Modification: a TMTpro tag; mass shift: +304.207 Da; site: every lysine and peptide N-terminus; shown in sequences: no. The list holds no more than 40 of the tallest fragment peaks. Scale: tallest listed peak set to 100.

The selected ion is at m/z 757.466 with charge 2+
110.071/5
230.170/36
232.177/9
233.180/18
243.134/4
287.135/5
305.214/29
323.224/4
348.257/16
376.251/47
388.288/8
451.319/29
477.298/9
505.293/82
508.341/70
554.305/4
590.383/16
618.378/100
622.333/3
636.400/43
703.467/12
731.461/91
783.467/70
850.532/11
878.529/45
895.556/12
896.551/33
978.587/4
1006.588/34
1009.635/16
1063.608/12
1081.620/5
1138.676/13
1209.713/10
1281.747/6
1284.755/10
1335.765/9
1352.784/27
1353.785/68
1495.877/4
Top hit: AELLFQGK
Confidence: confident, 99%
Bond coverage: 7 of 7
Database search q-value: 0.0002
Source protein: Hexokinase-2 (Hk2, O08528)
Position in protein: 316-323
Measured neutral mass: 1512.917 Da
Peak assignments: 243.134 (int. EL), 305.214 (whole tag), 348.257 (a1), 376.251 (b1), 451.319 (y1), 477.298 (a2), 505.293 (b2), 508.341 (y2), 590.383 (a3), 618.378 (b3), 636.400 (y3), 703.467 (a4), 731.461 (b4), 783.467 (y4), 850.532 (a5), 878.529 (b5), 896.551 (y5), 978.587 (a6), 1006.588 (b6), 1009.635 (y6), 1063.608 (b7), 1138.676 (y7)

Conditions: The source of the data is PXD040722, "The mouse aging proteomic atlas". Organism of origin: Mus musculus. Experimental condition: strain: C57BL/6J; genotype: wild type; mixed in run: ages 6, 15, 24 and 30 months. The proteins had been digested by trypsin. Spectra from Orbitrap Fusion Lumos.